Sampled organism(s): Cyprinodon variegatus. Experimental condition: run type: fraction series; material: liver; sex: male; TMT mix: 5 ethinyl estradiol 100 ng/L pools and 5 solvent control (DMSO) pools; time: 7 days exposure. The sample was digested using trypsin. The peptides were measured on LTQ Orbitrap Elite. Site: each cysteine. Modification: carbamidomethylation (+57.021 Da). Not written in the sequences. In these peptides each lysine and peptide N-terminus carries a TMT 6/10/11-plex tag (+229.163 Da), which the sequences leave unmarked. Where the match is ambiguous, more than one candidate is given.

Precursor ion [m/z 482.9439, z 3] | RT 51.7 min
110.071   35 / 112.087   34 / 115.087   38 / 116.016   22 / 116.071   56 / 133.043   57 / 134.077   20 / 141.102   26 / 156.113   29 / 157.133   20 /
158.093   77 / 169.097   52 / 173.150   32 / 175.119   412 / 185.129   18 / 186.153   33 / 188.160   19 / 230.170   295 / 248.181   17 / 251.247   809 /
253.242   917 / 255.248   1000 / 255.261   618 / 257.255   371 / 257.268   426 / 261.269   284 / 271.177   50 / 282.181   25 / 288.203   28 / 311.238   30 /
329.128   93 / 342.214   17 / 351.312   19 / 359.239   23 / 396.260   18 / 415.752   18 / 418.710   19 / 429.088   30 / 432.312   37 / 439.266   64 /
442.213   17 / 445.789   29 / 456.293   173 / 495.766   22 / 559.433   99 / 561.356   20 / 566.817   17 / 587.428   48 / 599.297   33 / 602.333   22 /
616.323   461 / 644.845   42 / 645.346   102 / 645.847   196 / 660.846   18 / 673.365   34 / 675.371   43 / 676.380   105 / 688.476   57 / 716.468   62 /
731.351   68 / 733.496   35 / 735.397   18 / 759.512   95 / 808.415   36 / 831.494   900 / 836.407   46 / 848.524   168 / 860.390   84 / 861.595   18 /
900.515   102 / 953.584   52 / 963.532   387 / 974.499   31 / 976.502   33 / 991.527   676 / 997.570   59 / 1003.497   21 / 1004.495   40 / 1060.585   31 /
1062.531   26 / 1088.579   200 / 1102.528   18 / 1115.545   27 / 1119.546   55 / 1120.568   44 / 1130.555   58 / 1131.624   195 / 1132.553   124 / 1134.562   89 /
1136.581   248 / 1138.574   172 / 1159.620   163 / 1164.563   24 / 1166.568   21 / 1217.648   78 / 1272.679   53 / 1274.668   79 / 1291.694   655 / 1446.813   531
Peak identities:
- 175.119: y1
- 288.203: y2
- 359.239: y3
- 456.293: y4
- 616.323: y5
- 731.351: y6
- 860.390: y7
- 587.428: b1
- 716.468: b2
- 831.494: b3
- 991.527: b4
- 1088.579: b5
- 1159.620: b6
- 158.093: y1-NH3
- 271.177: y2-NH3
- 342.214: y3-NH3
- 439.266: y4-NH3
- 599.297: y5-NH3
- 974.499: b4-NH3
- 559.433: a1
- 688.476: a2
- 963.532: a4
- 1060.585: a5
- 1131.624: a6
- 1446.813: precursor
- 282.181: int. PAI
- 329.128: int. CPA
- 442.213: int. CPAI
- 112.087: imm(R-NH3)
- 133.043: imm(C(cam))
- 230.170: whole tag
ID: KEDCPAIR (99%)
Modified residues: only the fixed ones | Calculated monoisotopic mass: 1445.8066 Da | Matched intensity: 40% | Backbone bonds with an ion: 7 of 7 | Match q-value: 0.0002 | Taxon: Cyprinodon variegatus | Precursor neutral mass: 1445.810 Da | Stretches of unproven order: none